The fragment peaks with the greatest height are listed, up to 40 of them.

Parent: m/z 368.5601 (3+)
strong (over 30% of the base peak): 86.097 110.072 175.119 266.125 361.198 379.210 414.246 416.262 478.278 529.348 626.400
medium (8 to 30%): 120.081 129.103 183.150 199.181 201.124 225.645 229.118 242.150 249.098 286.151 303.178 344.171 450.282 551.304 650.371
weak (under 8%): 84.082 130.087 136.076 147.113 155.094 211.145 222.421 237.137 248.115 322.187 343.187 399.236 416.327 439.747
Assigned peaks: 175.119 [y1], 303.178 [y2], 416.262 [y3], 529.348 [y4], 626.400 [y5], 266.125 [b2], 379.210 [b3], 478.278 [b4], 286.151 [y2-NH3], 399.236 [y3-NH3], 248.115 [b2-H2O], 249.098 [b2-NH3], 361.198 [b3-H2O], 450.282 [a4], 183.150 [int PI-CO], 211.145 [int PI], 242.150 [int QL], 86.097 [Imm-L/I], 110.072 [Imm-H]
Candidates:
- HQLVPILQR 99%
Molecular formula: C50H86N16O12; Calculated mass: 1102.6611 Da; Intensity explained: 74%; Cleavages seen: 7 of 8; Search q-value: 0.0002; Species: Sordaria macrospora

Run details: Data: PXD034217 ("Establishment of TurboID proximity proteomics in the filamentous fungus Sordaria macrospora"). Species: Sordaria macrospora. Sample details: material: mycelium; medium: Sordaria Westergaard's medium with 50 nM biotin and 40 mg/L arginine; time: 4 days growth; treatment: biotin boost 10 µM, 30 min; extract: biotin affinity purification (Strep-Tactin). The protein sample was treated with trypsin for digestion. Instrument = Q Exactive HF. The peak lists were processed by MaxQuant, which moves fragments of known charge to their 1+ m/z.